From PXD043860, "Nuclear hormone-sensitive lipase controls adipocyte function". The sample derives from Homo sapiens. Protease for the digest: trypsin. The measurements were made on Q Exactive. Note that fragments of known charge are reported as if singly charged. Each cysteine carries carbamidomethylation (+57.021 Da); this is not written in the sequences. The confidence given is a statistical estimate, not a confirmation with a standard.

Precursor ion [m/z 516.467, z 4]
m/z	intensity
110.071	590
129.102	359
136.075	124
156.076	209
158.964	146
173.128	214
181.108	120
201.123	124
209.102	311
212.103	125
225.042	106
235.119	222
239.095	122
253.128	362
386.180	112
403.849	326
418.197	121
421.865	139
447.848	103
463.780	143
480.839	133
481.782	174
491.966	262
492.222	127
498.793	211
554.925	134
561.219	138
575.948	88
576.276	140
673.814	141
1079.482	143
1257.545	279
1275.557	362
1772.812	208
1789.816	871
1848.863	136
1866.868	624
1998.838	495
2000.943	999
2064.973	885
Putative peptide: RNDSGDHSDHM[Oxidation]HYYQGK
P(correct): 60%
Alternative assignments: n/a
Assigned peaks: Imm-H = 110.071, y(1)-H2O = 129.102, y(8) = 1079.482, b(10)²⁺ = 561.219, Imm-Y = 136.075, b(3) = 386.180